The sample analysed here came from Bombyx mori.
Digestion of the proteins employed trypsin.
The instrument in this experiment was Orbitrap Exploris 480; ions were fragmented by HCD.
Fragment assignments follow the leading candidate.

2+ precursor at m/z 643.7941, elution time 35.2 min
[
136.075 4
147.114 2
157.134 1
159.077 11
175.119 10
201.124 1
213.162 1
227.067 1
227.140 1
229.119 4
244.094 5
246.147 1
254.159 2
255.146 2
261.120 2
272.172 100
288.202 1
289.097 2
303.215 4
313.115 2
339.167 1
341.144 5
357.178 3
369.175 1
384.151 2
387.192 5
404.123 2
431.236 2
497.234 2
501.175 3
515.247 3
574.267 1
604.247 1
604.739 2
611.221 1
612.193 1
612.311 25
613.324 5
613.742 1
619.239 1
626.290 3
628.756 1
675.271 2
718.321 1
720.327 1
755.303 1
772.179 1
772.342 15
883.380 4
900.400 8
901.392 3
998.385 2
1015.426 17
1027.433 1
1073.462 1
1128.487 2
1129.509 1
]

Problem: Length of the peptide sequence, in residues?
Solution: Residue count: 11.

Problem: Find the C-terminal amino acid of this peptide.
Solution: Arginine (R).

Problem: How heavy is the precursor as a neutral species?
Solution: 1285.574 Da, which is the difference m/z − 1.00728 multiplied by 2.

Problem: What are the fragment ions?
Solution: 175.119 is y1 +R | 272.172 is y2 +P | 612.311 is y5 +PQD | 159.077 is b2 +SA | 387.192 is b4 +ID | 515.247 is b5 +Q | 675.271 is b6 +C[Carbamidomethyl] | 772.342 is b7 +P | 900.400 is b8 +Q | 1015.426 is b9 +D | 255.146 is y2-NH3 | 883.380 is y7-NH3 | 369.175 is b4-H2O | 497.234 is b5-H2O | 755.303 is b7-NH3 | 998.385 is b9-NH3 | 201.124 is internal ID-CO | 229.119 is internal ID | 244.094 is internal DQ | 289.097 is internal QC[Carbamidomethyl] | 341.144 is internal PQD | 357.178 is internal IDQ | 404.123 is internal DQC[Carbamidomethyl] | 501.175 is internal DQC[Carbamidomethyl]P

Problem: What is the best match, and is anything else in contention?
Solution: SAIDQC[Carbamidomethyl]PQDPR (prob. 0.99)

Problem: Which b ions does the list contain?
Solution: b2, b4, b5, b6, b7, b8 and b9.